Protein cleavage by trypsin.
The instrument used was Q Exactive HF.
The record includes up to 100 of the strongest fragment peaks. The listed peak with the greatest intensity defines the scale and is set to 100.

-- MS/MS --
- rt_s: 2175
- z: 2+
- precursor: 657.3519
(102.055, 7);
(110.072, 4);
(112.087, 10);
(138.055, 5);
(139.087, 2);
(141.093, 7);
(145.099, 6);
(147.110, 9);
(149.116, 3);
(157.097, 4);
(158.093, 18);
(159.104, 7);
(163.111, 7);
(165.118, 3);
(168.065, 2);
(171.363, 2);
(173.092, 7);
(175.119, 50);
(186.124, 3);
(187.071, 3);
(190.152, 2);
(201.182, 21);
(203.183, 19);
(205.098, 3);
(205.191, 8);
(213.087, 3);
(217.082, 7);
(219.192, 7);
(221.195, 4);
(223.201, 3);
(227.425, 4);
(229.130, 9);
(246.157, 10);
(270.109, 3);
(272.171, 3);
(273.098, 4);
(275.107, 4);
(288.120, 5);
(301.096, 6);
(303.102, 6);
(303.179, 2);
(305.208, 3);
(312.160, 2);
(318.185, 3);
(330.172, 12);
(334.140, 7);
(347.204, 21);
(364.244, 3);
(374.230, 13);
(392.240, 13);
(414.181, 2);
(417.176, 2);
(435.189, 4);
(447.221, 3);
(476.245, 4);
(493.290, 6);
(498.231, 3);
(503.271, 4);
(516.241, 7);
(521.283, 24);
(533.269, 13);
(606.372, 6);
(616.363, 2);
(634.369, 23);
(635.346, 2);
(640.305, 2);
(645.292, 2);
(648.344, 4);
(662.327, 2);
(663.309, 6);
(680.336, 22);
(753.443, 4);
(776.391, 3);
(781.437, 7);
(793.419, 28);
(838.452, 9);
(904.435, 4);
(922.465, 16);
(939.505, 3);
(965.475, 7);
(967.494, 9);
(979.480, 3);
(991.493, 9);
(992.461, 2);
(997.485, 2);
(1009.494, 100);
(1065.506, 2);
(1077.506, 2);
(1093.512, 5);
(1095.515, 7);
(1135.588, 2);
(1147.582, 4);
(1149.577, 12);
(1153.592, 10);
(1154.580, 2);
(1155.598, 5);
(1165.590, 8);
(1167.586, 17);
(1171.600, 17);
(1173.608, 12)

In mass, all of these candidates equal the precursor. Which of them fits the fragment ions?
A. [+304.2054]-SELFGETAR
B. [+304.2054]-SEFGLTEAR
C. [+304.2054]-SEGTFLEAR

The answer is A.

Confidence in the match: very strong, 99%
What each peak is: 175.119 = y1, 246.157 = y2, 347.204 = y3, 476.245 = y4, 533.269 = y5, 680.336 = y6, 793.419 = y7, 922.465 = y8, 392.240 = b1, 521.283 = b2, 634.369 = b3, 781.437 = b4, 838.452 = b5, 967.494 = b6, 158.093 = y1-NH3, 229.130 = y2-NH3, 330.172 = y3-NH3, 516.241 = y5-NH3, 662.327 = y6-H2O, 663.309 = y6-NH3, 776.391 = y7-NH3, 904.435 = y8-H2O, 503.271 = b2-H2O, 616.363 = b3-H2O, 364.244 = a1, 493.290 = a2, 606.372 = a3, 753.443 = a4, 939.505 = a6, 648.344 = prec-H2O(2+), 173.092 = internal TA, 187.071 = internal GE, 205.098 = internal FG, 270.109 = internal GET-H2O, 288.120 = internal GET, 334.140 = internal FGE, 435.189 = internal FGET, 447.221 = internal ELFG, 102.055 = immonium E, 112.087 = immonium R-NH3